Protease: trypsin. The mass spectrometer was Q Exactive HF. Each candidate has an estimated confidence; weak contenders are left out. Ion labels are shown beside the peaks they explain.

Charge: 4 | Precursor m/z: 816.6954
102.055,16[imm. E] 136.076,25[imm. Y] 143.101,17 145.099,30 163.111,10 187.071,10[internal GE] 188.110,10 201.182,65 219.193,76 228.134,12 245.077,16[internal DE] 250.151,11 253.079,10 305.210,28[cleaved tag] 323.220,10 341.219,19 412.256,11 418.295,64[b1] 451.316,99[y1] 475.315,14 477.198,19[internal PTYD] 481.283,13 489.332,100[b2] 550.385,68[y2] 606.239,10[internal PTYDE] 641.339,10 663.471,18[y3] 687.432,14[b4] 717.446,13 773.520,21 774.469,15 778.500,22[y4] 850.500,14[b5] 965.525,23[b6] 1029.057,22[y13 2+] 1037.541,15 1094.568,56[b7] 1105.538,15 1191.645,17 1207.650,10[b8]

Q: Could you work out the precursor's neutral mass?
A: Evaluating 4 × (m/z − 1.00728) gives 3262.752 Da.

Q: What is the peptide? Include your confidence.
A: [iTRAQ8plex]-LAPTYDELGEAMK[iTRAQ8plex]DEDVDIVK[iTRAQ8plex] - 99%

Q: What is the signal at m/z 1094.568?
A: Peak at m/z 1094.568, assigned b7: the first 7 residues (LAPTYDE), charge 1+.

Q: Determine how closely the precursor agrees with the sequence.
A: Against the calculated m/z of 816.6925, the error is +3.5 ppm.

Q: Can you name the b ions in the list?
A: b1, b2, b4, b5, b6, b7 and b8.

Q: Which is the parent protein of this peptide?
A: Protein disulfide-isomerase (C7M84_004883, A0A423TJ95), residues 395 to 415.